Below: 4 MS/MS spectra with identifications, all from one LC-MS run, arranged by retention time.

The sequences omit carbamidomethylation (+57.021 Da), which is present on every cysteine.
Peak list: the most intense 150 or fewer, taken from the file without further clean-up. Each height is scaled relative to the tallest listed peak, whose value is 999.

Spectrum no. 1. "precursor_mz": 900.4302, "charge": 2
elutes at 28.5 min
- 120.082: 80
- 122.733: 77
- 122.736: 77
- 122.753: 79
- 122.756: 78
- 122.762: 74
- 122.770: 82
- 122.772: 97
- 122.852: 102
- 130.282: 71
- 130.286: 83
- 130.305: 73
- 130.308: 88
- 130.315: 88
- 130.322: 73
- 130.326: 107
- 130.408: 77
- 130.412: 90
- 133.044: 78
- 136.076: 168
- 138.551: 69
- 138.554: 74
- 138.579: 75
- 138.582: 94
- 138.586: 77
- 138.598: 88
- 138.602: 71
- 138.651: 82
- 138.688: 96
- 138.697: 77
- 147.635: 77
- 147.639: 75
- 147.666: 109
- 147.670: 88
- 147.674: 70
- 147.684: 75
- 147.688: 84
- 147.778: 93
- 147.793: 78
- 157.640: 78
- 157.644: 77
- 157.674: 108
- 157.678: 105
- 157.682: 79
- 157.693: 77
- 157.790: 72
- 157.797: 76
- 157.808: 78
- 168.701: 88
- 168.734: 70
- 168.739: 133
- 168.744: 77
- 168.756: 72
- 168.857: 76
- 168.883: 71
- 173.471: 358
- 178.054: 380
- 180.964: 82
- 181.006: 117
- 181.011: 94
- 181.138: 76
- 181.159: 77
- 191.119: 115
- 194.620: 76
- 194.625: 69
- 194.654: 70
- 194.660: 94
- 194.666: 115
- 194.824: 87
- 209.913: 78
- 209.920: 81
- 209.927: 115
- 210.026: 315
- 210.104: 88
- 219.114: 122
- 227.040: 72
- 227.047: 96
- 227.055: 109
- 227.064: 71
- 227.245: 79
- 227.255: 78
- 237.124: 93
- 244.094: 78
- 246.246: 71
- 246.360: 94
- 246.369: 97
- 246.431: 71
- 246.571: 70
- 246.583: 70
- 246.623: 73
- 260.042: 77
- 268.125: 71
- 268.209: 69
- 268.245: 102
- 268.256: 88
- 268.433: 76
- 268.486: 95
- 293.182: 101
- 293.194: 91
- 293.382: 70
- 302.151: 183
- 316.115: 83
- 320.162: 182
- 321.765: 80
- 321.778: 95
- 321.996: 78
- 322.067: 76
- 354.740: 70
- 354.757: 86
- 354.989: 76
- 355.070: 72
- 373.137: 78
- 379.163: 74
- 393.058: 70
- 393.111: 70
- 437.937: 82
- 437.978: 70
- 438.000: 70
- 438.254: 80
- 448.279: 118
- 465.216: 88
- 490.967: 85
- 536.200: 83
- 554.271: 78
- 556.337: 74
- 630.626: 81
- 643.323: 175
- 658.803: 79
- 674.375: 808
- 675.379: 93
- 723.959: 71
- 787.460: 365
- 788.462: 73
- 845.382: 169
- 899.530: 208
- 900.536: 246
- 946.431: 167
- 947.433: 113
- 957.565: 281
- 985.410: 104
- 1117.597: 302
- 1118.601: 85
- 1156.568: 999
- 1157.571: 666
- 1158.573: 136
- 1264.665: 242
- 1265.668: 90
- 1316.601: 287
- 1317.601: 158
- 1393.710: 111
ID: YGGEEFCGILPETSLK [90%]
Modified residues: only the fixed ones; Explained intensity: 17%; Neutral mass: 1798.846 Da
Peak annotations: 674.375 (y6), 787.460 (y7), 1117.597 (y10), 957.565 (y9), 1264.665 (y11), 136.076 (imm. Y), 448.279 (y4), 1393.710 (y12), 675.379 (y6 M+1), 1265.668 (y11 M+1), 1118.601 (y10 M+1), 536.200 (b5), 120.082 (imm. F), 133.044 (imm. C(cam)), 788.462 (y7 M+1)

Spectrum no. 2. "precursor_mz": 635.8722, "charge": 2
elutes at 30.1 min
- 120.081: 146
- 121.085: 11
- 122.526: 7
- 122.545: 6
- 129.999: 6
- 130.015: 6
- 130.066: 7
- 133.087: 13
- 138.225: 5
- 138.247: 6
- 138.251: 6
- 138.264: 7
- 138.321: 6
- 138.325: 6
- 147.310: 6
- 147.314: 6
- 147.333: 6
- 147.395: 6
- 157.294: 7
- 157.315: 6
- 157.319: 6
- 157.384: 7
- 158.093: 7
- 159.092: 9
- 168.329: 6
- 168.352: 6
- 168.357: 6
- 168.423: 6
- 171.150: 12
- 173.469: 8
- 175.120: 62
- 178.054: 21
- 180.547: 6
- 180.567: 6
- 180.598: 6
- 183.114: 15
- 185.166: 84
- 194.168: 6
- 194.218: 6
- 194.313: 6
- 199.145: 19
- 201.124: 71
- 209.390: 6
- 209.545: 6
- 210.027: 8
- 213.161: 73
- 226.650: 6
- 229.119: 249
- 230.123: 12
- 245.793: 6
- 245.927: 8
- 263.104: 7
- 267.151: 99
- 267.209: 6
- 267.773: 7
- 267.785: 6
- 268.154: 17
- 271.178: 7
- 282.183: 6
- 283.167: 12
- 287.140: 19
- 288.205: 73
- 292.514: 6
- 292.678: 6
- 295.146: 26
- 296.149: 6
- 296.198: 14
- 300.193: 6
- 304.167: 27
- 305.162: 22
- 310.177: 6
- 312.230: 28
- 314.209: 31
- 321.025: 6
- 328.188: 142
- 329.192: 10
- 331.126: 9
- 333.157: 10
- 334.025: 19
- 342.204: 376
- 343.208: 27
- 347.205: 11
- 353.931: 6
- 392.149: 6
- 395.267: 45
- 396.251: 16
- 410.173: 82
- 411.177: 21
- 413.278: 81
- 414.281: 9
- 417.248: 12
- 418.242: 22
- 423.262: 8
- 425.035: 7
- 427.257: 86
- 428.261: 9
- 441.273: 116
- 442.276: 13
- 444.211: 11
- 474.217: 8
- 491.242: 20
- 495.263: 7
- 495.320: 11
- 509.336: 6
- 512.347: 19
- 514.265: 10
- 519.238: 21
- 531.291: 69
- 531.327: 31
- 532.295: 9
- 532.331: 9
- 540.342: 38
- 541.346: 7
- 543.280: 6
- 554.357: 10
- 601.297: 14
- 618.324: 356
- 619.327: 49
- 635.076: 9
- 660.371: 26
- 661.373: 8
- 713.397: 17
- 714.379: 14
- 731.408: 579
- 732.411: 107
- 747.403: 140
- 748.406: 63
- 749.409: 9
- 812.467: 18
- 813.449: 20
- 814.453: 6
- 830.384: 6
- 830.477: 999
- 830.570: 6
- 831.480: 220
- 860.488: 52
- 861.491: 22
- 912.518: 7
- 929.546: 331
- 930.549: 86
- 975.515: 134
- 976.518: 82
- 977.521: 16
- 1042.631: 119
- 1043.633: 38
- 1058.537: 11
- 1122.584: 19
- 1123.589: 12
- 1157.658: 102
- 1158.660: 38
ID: IDLVVLSNELR [99%]
Modified residues: none; Explained intensity: 74%; Neutral mass: 1269.730 Da
Peak annotations: 830.477 (y7), 731.408 (y6), 342.204 (b3), 618.324 (y5), 929.546 (y8), 229.119 (b2), 831.480 (y7 M+1), 328.188 (int. DLV), 1042.631 (y9), 441.273 (b4), 732.411 (y6 M+1), 1157.658 (y10), 427.257 (int. DLVV), 930.549 (y8 M+1), 185.166 (int. LV-CO), 413.278 (a4), 213.161 (int. LV), 288.205 (y2), 201.124 (a2), 531.291 (y4), 175.120 (y1), 619.327 (y5 M+1), 540.342 (b5), 1158.660 (y10 M+1), 1043.633 (y9 M+1), 314.209 (a3), 312.230 (int. LVV), 343.208 (b3 M+1), 813.449 (y7-NH3), 512.347 (a5), 199.145 (int. VV), 812.467 (y7-H2O), 713.397 (y6-H2O), 601.297 (y5-NH3), 714.379 (y6-NH3), 442.276 (b4 M+1), 230.123 (b2 M+1), 171.150 (int. VV-CO), 417.248 (y3), 444.211 (int. LSNE), 514.265 (y4-NH3), 329.192 (int. DLV M+1), 428.261 (int. DLVV M+1), 331.126 (int. SNE), 532.295 (y4 M+1), 414.281 (a4 M+1), 423.262 (b4-H2O), 271.178 (y2-NH3), 541.346 (b5 M+1), 912.518 (y8-NH3), 158.093 (y1-NH3), 282.183 (int. VLS-H2O), 814.453 (y7-NH3 M+1), 300.193 (int. VLS)
Another precursor seems to contribute: FFDISELAATR (2+), giving 295.146 (b2), 347.205 (y3), 410.173 (b3), 418.242 (y4), 531.327 (y5), 660.371 (y6), 747.403 (y7), 860.488 (y8), 975.515 (y9), 1122.584 (y10)

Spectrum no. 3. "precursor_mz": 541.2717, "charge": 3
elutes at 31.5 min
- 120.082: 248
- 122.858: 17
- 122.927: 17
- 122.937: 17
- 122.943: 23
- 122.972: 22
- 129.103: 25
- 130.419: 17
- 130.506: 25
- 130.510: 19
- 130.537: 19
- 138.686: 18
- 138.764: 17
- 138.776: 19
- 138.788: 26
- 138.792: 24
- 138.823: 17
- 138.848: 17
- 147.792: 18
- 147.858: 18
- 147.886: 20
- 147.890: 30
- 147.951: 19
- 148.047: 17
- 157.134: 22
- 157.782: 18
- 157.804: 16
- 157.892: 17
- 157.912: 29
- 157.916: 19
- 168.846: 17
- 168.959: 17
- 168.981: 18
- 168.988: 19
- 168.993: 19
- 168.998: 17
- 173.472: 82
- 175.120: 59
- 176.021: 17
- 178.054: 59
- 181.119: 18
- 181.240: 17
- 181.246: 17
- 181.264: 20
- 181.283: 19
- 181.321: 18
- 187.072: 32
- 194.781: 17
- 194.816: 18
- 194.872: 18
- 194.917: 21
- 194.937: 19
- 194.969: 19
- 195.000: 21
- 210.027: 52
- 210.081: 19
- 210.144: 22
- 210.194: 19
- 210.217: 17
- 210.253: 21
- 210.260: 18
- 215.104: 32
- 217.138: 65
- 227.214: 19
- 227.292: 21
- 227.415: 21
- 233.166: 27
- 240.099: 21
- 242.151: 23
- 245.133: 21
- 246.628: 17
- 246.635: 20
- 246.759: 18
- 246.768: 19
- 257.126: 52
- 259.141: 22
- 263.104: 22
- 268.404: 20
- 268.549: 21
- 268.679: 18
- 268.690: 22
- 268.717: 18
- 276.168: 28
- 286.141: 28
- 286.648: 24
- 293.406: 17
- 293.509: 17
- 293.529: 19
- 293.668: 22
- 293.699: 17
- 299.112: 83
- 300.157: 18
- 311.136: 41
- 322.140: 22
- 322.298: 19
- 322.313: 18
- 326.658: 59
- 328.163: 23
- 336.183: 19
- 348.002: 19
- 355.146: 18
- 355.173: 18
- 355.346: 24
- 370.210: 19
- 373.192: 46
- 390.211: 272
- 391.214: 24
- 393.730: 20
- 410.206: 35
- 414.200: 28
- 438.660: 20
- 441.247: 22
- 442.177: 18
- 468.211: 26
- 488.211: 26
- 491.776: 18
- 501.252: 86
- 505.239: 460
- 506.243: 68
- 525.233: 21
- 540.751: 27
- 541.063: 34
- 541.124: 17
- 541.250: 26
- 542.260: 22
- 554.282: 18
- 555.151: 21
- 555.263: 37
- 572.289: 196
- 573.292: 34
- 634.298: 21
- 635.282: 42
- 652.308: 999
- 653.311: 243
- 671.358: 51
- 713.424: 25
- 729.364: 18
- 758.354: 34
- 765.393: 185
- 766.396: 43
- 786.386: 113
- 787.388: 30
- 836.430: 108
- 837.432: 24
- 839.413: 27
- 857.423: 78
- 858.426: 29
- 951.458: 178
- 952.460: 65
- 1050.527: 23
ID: MLQQAVDALFDNTR [99%]
Modified residues: none; Explained intensity: 66%; Neutral mass: 1620.793 Da
Peak annotations: 652.308 (y5), 505.239 (y4), 390.211 (y3), 120.082 (imm. F), 653.311 (y5 M+1), 572.289 (b5), 765.393 (y6), 951.458 (y8), 786.386 (b7), 836.430 (y7), 501.252 (b4), 857.423 (b8), 506.243 (y4 M+1), 217.138 (a2), 952.460 (y8 M+1), 326.658 (y5^2), 175.120 (y1), 257.126 (int. QQ), 671.358 (b6), 373.192 (b3), 766.396 (y6 M+1), 635.282 (y5-NH3), 555.263 (b5-NH3), 410.206 (y7-NH3^2), 573.292 (b5 M+1), 215.104 (int. VD), 187.072 (int. DA), 787.388 (b7 M+1), 858.426 (b8 M+1), 414.200 (int. QAVD), 286.141 (int. AVD), 276.168 (y2), 839.413 (b8-H2O), 488.211 (y4-NH3), 837.432 (y7 M+1), 391.214 (y3 M+1), 242.151 (int. LQ), 1050.527 (y9), 328.163 (int. QQA), 259.141 (y2-NH3), 263.104 (int. FD), 441.247 (int. LQQA), 245.133 (b2), 634.298 (y5-H2O), 370.210 (int. LQQ), 300.157 (int. DAL), 554.282 (b5-H2O)

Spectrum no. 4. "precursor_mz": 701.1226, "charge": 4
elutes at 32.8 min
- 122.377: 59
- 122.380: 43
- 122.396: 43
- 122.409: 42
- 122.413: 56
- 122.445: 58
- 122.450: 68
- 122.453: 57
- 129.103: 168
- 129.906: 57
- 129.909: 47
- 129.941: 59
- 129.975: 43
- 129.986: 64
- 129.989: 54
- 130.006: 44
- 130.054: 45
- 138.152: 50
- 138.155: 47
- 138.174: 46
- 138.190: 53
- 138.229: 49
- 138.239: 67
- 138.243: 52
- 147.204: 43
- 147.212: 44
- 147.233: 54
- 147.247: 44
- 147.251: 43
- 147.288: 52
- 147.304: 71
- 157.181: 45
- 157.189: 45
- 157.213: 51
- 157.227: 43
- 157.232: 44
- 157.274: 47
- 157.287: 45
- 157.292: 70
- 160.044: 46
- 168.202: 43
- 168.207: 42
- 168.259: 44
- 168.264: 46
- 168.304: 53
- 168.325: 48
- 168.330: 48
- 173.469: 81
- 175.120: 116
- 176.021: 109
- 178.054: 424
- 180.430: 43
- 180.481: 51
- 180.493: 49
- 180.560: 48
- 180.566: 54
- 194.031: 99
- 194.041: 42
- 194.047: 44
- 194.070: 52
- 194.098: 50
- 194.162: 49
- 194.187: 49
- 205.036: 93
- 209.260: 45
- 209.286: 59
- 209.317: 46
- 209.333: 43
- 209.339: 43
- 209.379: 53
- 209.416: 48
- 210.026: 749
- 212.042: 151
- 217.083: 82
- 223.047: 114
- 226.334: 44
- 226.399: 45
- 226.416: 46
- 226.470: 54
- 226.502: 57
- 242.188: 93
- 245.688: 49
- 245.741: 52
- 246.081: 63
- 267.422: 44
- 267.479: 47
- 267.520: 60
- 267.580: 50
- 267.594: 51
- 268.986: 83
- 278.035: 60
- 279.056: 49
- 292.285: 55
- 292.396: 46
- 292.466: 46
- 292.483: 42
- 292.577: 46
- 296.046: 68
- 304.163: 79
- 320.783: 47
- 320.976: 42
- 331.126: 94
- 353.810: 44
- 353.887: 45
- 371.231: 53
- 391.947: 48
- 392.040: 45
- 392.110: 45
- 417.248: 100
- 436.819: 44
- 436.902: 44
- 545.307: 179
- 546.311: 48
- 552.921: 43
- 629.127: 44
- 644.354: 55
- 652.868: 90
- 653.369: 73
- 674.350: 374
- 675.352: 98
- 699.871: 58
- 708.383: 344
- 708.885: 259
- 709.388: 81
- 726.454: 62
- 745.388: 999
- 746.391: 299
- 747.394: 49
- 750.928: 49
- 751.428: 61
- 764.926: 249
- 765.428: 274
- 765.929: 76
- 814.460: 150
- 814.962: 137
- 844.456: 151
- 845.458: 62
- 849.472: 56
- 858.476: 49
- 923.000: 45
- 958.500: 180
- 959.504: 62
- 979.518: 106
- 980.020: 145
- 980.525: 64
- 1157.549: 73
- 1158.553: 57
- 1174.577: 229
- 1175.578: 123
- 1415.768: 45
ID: IKEINKPETYAQLVSENVAEQLER [99%]
Modified residues: none; Explained intensity: 43%; Neutral mass: 2800.461 Da
Peak annotations: 745.388 (y6), 674.350 (y5), 708.383 (b12^2), 746.391 (y6 M+1), 765.428 (b13^2 M+1), 708.885 (b12^2 M+1), 764.926 (b13^2), 1174.577 (y10), 958.500 (y8), 545.307 (y4), 844.456 (y7), 814.460 (b14^2), 980.020 (b17^2 M+1), 814.962 (b14^2 M+1), 1175.578 (y10 M+1), 175.120 (y1), 979.518 (b17^2), 417.248 (y3), 675.352 (y5 M+1), 331.126 (int. SEN), 242.188 (b2), 709.388 (b12^2 M+2), 304.163 (y2), 765.929 (b13^2 M+2), 1157.549 (y10-NH3), 980.525 (b17^2 M+2), 845.458 (y7 M+1), 959.504 (y8 M+1), 726.454 (b6), 1158.553 (y10-NH3 M+1), 644.354 (b11^2), 371.231 (b3), 747.394 (y6 M+2), 546.311 (y4 M+1), 1415.768 (b12)

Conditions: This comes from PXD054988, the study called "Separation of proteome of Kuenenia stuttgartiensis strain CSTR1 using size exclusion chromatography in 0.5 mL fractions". Taxon: Candidatus Kuenenia stuttgartensis. Experimental condition: run type: fraction series; strain: CSTR1; material: cell extract; extract: size exclusion fraction F4 (0.5 mL); fraction: F4. Protease: trypsin. MS/MS on Orbitrap Fusion, fragmentation by HCD.